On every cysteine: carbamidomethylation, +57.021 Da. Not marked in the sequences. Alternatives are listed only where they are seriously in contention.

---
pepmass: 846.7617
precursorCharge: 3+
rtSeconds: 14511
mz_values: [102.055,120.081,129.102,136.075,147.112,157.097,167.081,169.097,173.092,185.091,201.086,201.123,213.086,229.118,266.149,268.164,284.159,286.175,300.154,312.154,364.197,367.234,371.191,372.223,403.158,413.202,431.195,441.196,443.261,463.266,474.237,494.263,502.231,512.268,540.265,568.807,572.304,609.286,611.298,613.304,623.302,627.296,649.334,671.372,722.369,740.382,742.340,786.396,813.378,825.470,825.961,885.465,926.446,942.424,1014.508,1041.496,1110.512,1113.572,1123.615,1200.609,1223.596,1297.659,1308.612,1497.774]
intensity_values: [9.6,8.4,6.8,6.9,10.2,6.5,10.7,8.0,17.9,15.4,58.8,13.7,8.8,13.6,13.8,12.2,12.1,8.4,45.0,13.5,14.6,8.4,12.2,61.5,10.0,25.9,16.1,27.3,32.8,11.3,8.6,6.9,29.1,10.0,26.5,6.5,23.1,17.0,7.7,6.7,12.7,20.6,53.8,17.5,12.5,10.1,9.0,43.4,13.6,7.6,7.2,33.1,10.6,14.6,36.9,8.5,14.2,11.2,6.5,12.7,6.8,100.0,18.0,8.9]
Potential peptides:
  AEVMAPDVEVSLPSVEVDVEAPGAK: high, 99%
Elemental formula: C110H180N26O40S; Bond coverage: 18 of 24; Protein's organism: Homo sapiens; Neutral mass: 2537.263 Da; Order not fixed by the main ion series: A1-E2, P6-V8, S11-L12, P22-A24
Marked peaks: 1297.659 -> y13 | 372.223 -> y4 | 201.086 -> b2 | 649.334 -> y13++ | 300.154 -> b3 | 786.396 -> y8 | 1014.508 -> y10 | 885.465 -> y9 | 443.261 -> y5 | 502.231 -> b5 | 441.196 -> internal PDVE | 540.265 -> internal PDVEV | 413.202 -> internal PSVE | 572.304 -> y6 | 627.296 -> internal PDVEVS | 173.092 -> a2 | 671.372 -> y7 | 431.195 -> b4 | 185.091 -> internal PS | 942.424 -> b9 | 1110.512 -> b11-H2O | 266.149 -> internal PSV-H2O | 201.123 -> y2-NH3 | 229.118 -> internal EV | 813.378 -> b8 | 312.154 -> internal PDV | 1200.609 -> y12 | 284.159 -> internal PSV | 1113.572 -> y11 | 167.081 -> internal PS-H2O | 147.112 -> y1 | 740.382 -> y15-H2O++ | 512.268 -> internal PSVEV | 102.055 -> E immonium | 1497.774 -> y15 | 213.086 -> internal PD | 474.237 -> a5 | 1041.496 -> b10 | 169.097 -> internal AP | 129.102 -> y1-H2O | 1223.596 -> b12-H2O | 157.097 -> internal PS-CO

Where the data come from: Sample species: Homo sapiens. Conditions of this sample: material: primary fallopian tube epithelial cells. Proteins were digested with trypsin. The peptide ions were fragmented by HCD.